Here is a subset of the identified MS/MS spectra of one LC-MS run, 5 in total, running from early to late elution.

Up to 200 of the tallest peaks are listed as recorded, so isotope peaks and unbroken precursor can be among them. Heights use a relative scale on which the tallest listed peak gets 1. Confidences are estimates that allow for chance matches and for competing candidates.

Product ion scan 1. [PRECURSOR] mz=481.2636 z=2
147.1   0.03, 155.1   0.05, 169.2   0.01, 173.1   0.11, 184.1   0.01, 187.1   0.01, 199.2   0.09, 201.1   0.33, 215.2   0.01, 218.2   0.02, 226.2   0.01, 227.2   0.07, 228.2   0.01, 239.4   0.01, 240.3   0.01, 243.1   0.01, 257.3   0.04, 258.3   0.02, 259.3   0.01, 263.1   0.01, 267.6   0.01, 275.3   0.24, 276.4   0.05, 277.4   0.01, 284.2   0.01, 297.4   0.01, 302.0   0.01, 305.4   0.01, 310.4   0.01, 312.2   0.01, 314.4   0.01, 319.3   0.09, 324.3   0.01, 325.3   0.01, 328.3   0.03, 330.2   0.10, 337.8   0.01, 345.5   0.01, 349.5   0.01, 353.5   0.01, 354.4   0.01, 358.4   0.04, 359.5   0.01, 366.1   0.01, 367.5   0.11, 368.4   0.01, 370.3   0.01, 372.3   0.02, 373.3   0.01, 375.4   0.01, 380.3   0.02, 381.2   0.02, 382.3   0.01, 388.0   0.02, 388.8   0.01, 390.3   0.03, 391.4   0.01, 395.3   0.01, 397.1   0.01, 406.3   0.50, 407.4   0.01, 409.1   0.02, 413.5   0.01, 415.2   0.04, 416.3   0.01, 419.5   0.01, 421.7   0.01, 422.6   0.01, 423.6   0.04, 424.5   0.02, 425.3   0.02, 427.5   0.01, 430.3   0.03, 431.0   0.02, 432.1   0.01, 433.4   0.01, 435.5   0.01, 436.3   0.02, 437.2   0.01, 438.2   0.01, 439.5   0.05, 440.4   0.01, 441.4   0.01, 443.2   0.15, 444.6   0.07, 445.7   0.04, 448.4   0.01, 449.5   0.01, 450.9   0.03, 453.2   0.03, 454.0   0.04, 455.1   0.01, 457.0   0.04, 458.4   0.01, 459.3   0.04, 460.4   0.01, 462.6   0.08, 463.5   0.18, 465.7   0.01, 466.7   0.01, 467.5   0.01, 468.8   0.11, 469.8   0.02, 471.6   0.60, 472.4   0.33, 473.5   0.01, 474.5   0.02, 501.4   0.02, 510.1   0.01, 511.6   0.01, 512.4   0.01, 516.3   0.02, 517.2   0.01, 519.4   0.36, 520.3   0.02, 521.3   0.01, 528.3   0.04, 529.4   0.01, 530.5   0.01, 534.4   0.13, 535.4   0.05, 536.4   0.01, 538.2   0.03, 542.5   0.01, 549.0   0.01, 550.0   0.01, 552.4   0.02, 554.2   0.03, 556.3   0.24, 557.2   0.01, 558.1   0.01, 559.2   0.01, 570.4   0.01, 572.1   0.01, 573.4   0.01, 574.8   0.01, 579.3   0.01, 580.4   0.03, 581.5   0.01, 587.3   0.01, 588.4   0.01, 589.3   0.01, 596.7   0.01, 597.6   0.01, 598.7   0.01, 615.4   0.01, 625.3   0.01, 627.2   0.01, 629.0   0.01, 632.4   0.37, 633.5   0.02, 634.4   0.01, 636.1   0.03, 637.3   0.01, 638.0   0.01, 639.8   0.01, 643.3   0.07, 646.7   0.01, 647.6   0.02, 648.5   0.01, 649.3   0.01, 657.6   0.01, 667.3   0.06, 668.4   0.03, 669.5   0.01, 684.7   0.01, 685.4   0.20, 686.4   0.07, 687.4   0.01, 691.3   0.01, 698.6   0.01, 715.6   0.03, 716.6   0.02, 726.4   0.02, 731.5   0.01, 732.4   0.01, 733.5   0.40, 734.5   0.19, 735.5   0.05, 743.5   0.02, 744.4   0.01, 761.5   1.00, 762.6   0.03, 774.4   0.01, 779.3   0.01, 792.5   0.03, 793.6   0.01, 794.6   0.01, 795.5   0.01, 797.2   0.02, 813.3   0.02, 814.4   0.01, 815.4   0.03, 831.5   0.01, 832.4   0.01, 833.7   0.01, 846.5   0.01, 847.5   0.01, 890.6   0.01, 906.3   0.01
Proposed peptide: AEELLSTAK
Estimated confidence: confident
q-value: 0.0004
Peak labels:
ion	m/z
y1	147.1
a2	173.1
b2	201.1
y3	319.3
b3	330.2
y4	406.3
y4 M+1	407.4
a4	415.2
b4-H2O	425.3
b4	443.2
y5	519.4
y5 M+1	520.3
b5-H2O	538.2
b5	556.3
b5 M+1	557.2
y6	632.4
y6 M+1	633.5
b6	643.3
y7-H2O	743.5
y7	761.5
y7 M+1	762.6
b8	815.4

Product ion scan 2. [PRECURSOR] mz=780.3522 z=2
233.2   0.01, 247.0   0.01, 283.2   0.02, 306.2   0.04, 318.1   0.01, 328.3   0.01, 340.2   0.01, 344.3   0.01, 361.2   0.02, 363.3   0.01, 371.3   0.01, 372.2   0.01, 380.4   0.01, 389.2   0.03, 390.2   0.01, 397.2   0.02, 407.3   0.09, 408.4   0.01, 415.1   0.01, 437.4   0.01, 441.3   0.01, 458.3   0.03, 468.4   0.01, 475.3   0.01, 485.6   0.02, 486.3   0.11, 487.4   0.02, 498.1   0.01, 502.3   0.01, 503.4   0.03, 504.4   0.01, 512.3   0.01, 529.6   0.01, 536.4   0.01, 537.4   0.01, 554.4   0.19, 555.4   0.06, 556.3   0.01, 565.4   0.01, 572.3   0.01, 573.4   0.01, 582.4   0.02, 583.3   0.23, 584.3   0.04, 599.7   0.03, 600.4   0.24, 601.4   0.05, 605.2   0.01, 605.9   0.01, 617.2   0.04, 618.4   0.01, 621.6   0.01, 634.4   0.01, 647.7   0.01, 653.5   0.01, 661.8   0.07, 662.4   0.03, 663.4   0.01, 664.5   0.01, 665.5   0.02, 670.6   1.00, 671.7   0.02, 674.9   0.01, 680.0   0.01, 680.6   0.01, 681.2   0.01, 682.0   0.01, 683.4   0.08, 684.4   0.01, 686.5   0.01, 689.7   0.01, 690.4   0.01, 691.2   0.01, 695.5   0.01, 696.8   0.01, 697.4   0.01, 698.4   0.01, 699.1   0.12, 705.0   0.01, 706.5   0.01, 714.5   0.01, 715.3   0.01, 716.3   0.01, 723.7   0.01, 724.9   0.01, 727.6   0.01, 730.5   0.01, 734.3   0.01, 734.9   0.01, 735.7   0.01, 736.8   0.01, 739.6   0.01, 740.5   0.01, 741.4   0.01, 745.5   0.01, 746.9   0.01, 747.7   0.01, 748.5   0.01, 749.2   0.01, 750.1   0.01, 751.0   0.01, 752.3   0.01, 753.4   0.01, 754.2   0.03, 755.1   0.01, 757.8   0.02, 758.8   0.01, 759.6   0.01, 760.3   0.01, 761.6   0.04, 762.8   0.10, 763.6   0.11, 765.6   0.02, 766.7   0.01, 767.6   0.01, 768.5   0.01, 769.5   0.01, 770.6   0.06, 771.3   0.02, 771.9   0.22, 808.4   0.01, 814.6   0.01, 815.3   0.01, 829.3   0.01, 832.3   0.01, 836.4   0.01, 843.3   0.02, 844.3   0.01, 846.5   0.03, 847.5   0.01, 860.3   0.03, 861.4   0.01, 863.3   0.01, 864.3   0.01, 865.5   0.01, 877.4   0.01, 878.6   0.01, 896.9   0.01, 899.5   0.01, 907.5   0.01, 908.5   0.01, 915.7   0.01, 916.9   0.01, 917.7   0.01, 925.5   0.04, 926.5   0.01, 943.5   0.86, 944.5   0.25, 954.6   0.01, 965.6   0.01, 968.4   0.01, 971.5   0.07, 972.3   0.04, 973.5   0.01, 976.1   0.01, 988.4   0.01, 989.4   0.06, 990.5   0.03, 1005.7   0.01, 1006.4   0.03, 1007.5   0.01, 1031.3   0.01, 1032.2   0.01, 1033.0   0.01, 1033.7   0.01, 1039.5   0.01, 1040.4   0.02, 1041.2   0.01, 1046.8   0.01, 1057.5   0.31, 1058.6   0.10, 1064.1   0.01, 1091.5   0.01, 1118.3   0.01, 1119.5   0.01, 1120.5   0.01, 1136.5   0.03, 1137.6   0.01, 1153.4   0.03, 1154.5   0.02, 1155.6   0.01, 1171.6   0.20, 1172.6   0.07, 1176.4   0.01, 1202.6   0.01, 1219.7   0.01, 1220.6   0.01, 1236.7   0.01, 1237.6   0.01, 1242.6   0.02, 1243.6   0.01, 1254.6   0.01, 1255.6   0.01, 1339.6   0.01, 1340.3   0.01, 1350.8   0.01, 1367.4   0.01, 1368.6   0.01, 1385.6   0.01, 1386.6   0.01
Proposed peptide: YGPANNPYEFTMR
Estimated confidence: confident
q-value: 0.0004
Peak labels:
ion	m/z
y2	306.2
a4	361.2
y3	407.3
y3 M+1	408.4
b5-NH3	486.3
b5-NH3 M+1	487.4
b5	503.4
b5 M+1	504.4
y4	554.4
y4 M+1	555.4
b6-NH3	600.4
b6-NH3 M+1	601.4
b6	617.2
b6 M+1	618.4
y11 2+	670.6
y5	683.4
y5 M+1	684.4
y12 2+	699.1
y6	846.5
y6 M+1	847.5
b8-NH3	860.3
b8-NH3 M+1	861.4
y7-H2O	925.5
y7-H2O M+1	926.5
y7	943.5
y7 M+1	944.5
b9-NH3	989.4
b9-NH3 M+1	990.5
b9	1006.4
b9 M+1	1007.5
y8	1057.5
y8 M+1	1058.6
b10-NH3	1136.5
b10-NH3 M+1	1137.6
y9	1171.6
y9 M+1	1172.6
y10	1242.6
y10 M+1	1243.6

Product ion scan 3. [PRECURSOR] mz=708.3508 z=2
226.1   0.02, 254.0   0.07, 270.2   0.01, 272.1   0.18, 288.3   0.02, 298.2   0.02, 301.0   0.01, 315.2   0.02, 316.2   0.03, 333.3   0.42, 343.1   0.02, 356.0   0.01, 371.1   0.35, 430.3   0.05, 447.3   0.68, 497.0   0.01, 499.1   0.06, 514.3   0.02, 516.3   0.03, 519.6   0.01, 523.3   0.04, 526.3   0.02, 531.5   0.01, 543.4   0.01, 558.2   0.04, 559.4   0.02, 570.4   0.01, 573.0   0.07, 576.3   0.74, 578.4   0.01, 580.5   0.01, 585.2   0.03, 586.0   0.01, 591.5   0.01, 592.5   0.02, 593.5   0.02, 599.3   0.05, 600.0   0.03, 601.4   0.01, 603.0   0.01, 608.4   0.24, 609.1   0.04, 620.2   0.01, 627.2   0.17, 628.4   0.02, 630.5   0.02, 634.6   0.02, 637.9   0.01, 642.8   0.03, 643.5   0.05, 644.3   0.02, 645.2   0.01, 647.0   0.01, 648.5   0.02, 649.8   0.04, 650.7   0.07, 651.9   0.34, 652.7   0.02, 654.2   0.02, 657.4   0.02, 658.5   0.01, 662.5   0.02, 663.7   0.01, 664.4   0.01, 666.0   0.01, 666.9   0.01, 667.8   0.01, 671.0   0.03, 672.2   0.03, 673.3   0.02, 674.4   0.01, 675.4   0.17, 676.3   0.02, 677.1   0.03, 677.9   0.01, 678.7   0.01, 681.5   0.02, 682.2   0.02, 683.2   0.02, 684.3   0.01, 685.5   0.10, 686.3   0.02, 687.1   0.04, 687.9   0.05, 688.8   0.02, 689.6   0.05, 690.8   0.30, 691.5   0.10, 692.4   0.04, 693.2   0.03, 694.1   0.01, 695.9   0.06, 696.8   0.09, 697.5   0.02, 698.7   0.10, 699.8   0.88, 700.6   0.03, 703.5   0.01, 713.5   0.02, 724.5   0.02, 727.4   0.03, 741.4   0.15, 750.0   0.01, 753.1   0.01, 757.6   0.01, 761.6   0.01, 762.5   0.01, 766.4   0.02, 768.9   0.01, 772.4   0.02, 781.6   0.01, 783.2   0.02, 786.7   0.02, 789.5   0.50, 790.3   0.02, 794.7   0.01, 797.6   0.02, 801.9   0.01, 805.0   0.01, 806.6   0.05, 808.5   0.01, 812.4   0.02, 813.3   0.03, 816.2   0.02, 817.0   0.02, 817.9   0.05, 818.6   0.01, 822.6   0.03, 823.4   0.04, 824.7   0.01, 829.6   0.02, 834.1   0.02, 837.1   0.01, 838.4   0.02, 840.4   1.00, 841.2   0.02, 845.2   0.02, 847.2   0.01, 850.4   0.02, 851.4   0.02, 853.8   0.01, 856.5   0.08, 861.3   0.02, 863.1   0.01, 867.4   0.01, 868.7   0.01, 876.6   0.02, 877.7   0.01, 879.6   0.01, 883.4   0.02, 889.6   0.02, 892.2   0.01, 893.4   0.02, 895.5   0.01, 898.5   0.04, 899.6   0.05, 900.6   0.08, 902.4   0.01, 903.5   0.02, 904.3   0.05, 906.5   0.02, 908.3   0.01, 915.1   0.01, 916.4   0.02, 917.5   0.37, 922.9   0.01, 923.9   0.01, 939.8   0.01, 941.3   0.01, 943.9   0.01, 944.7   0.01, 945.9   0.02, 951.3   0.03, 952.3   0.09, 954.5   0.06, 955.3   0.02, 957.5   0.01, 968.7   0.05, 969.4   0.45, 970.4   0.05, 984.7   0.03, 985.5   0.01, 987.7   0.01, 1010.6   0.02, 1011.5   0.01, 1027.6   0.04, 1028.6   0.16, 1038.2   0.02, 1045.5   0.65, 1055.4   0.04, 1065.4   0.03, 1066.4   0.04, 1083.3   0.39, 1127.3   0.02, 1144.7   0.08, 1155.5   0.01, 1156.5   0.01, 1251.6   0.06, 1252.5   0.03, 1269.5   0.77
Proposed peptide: [+42.0106]-ASAVQQNVENWK
Estimated confidence: confident
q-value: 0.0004
Peak labels:
ion	m/z
b3	272.1
y2-NH3	316.2
y2	333.3
b4	371.1
y3-NH3	430.3
y3	447.3
b5	499.1
y4	576.3
y10 2+	608.4
b6	627.2
y11 2+	651.9
y5-H2O	657.4
y5	675.4
y5 M+1	676.3
b7	741.4
y6-NH3	772.4
y6	789.5
y6 M+1	790.3
b8-NH3	823.4
b8	840.4
b8 M+1	841.2
y7	917.5
b9-NH3	952.3
b9	969.4
b9 M+1	970.4
y8-H2O	1027.6
y8-NH3	1028.6
y8	1045.5
b10-H2O	1065.4
b10	1083.3
y9	1144.7
b11-H2O	1251.6
b11	1269.5

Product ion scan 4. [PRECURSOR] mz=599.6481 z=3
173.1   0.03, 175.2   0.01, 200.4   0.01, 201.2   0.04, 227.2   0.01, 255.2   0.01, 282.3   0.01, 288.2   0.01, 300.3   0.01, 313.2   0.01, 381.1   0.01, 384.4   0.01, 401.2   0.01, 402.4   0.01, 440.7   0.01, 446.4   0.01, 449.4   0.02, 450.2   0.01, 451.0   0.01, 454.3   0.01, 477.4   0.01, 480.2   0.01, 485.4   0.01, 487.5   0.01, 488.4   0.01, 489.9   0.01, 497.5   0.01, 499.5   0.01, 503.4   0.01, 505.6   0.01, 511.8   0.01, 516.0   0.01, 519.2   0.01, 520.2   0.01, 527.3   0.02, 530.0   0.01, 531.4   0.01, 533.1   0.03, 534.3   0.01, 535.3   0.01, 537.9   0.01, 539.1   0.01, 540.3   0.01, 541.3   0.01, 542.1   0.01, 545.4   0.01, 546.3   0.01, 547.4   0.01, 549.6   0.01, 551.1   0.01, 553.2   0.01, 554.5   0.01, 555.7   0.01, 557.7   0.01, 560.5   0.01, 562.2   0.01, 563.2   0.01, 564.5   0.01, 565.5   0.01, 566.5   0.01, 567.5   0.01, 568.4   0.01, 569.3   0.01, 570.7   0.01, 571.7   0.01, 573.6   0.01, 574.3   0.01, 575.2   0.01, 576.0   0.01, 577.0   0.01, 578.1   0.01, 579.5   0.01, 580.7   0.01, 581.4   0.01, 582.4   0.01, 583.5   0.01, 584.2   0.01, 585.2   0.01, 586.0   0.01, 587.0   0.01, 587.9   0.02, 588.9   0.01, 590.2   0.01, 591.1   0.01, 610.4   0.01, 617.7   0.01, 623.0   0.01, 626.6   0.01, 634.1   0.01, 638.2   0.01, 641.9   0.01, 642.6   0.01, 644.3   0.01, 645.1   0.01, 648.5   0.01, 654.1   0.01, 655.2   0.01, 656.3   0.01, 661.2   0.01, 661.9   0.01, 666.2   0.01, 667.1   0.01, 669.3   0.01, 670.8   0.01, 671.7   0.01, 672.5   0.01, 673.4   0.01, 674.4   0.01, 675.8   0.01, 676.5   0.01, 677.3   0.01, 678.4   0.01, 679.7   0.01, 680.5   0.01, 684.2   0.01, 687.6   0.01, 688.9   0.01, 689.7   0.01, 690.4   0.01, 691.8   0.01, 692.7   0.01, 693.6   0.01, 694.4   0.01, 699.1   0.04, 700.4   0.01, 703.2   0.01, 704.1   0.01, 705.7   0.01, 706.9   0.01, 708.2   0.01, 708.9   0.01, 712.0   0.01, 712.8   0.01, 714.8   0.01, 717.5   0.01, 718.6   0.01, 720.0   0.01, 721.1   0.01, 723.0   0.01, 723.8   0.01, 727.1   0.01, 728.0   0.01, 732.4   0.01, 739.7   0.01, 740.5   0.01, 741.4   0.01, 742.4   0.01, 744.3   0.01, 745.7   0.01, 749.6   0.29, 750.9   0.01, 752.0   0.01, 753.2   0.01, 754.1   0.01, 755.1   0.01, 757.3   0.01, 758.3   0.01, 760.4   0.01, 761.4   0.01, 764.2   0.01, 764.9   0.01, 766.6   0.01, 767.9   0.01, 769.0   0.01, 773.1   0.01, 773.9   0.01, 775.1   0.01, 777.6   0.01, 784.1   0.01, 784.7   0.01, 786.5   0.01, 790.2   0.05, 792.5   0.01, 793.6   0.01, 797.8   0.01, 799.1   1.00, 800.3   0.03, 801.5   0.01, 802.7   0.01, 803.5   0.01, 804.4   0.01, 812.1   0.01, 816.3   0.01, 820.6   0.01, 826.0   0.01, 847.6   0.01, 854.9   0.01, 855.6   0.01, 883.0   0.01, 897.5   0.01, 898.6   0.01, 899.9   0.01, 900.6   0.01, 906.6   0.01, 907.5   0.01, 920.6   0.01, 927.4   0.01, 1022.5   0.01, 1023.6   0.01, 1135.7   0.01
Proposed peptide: SLVTNFLDSEETSVKK
Estimated confidence: probable
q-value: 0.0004
Peak labels:
ion	m/z
a2	173.1
b2	201.2
y14 3+	533.1
y12 2+	699.1
y13 2+	749.6
y14-H2O 2+	790.2
y14 2+	799.1

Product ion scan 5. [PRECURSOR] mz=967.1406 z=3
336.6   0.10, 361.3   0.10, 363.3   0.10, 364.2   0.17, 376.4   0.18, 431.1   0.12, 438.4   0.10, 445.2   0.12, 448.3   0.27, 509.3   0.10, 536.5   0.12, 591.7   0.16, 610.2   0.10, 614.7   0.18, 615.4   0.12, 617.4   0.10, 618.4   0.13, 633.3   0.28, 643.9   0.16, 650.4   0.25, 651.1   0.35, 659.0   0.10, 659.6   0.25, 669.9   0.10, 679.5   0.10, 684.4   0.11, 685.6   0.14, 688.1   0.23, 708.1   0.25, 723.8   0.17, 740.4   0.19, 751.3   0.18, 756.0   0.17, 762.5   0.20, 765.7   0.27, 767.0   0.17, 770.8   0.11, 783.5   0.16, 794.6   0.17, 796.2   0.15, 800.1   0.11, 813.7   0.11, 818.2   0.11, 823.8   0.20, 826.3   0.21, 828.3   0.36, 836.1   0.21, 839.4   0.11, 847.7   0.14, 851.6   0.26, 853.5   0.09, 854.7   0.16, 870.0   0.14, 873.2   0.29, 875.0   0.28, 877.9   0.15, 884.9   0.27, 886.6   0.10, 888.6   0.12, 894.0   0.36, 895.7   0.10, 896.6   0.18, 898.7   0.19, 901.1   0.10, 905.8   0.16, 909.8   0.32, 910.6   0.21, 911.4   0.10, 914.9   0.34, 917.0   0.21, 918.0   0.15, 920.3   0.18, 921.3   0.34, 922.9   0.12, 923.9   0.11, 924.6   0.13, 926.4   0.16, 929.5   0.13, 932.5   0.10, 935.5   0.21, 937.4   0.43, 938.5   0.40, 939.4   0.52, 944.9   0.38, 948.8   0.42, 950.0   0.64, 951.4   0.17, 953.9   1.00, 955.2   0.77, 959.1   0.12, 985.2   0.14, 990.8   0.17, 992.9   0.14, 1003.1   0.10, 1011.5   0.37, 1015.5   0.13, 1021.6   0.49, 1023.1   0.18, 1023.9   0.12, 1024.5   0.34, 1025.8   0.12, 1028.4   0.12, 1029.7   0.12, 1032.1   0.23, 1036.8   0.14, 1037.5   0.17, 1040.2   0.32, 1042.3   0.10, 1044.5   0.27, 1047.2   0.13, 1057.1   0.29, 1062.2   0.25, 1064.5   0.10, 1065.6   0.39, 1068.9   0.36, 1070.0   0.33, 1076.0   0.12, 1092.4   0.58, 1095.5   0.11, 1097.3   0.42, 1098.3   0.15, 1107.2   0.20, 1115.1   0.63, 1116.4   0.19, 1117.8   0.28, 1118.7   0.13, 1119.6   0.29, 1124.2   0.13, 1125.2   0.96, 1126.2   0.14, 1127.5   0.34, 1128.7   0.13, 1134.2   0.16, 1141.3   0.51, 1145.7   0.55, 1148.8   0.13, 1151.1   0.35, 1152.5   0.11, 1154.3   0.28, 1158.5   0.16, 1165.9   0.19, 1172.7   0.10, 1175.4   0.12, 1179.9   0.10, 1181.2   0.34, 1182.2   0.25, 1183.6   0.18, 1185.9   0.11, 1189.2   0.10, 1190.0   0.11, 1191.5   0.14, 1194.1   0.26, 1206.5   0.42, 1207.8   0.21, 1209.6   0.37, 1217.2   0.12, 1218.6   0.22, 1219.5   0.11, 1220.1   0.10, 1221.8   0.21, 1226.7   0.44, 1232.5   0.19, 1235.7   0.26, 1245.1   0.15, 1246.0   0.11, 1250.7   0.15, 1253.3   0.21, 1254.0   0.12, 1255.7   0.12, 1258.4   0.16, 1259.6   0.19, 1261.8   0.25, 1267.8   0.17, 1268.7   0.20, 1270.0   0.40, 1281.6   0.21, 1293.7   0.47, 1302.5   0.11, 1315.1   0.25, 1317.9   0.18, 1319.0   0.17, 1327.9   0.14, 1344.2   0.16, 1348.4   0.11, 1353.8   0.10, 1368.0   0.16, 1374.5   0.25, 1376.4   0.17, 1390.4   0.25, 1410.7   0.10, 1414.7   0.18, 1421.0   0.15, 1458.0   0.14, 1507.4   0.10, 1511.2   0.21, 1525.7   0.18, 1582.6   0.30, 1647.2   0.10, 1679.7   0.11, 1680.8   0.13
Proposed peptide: M[+15.9949]SETWPYIMQEIGPTMQELGISTLK
Estimated confidence: probable
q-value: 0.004
Peak labels:
ion	m/z
y3	361.3
b3	364.2
y4	448.3
y6	618.4
b5	651.1
y12 2+	659.6
y13 2+	688.1
y16 2+	873.2
b17-H2O 2+	1011.5
b8	1024.5
y10	1119.6
y20 2+	1125.2
b19 2+	1141.3
b21 2+	1226.7
y22 2+	1268.7
b22 2+	1270.0
b12	1525.7
b13	1582.6
b14	1679.7
b14 M+1	1680.8

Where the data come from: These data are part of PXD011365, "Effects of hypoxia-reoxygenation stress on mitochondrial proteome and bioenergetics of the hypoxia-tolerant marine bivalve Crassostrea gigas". Organism of origin: Magallana gigas. Sample conditions: material: gill mitochondria. Proteins were proteolysed with trypsin. Which fragmentation method? CID. Fragment tolerance: 0.5 m/z.